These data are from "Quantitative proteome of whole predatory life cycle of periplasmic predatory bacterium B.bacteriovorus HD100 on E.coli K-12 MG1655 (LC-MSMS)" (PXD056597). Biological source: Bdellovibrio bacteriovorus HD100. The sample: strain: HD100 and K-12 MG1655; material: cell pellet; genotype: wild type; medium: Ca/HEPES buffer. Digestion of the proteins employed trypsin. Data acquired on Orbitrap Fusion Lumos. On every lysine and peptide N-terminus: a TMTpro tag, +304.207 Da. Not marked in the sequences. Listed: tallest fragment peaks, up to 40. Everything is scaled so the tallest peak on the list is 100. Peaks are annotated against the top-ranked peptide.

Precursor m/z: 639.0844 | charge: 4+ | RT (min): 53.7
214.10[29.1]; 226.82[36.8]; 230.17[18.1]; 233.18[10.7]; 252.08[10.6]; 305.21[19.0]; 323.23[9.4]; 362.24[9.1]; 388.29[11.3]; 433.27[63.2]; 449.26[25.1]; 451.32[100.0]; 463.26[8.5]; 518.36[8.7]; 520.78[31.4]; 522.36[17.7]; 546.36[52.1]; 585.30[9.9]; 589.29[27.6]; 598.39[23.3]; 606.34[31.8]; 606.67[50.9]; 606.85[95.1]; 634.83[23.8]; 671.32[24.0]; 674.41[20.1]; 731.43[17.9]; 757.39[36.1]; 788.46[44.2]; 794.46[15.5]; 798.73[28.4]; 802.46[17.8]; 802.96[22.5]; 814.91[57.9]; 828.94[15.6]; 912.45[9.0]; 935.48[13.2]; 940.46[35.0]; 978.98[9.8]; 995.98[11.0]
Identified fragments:
451.32  y1
598.39  y2
606.85  y7++
757.39  y10++
814.91  y11++
589.29  y12+++
940.46  y14++
362.24  b1
433.27  b2
546.36  b3
674.41  b4
731.43  b5
788.46  b6
463.26  b7++
520.78  b8++
585.30  b9++
671.32  b11++
995.98  y15-NH3++
518.36  a3
634.83  precursor-NH3++++
305.21  cleaved tag
Assignment: GALQGGHDEGDSREELFK
Probability correct: 0.99
Chemical formula: C97[13C]14H175N27[15N]4O37
Precursor mass error: -1.2 ppm
Explained intensity: 65%
Backbone bonds with an ion: 12 of 17
Protein's organism: Bdellovibrio bacteriovorus
Residues the ladder does not order: G10-D11, S12-L16